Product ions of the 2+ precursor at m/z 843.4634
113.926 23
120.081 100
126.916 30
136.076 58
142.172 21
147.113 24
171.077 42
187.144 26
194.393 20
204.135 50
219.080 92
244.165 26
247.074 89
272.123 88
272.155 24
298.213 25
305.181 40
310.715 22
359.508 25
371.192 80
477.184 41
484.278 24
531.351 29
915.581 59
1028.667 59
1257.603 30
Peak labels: 147.113 [y1 +K], 204.135 [y2 +G], 305.181 [y3 +T], 531.351 [y5 +LL], 915.581 [y9], 1028.667 [y10 +L], 247.074 [b2 +DM], 477.184 [b4-H2O], 219.080 [a2], 298.213 [internal-ALI], 120.081 [F immonium], 136.076 [Y immonium]
Proposed peptides:
1. DMFTYLSALILLTGK (confidence 99%)
Modifications: none
Calculated mass: 1684.9110 Da
Mass error: +0.8 ppm
Cleavages seen: 7 of 14
Protein: Uncharacterized protein YeaA (yeaA, O34803)
Protein positions: 112-126
Organism: Bacillus subtilis

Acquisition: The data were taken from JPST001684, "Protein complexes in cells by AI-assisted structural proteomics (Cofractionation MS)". Biological source: Bacillus subtilis subsp. subtilis str. 168. Sample conditions: strain: 168. Cleavage enzyme: trypsin. For these measurements the instrument was Q Exactive.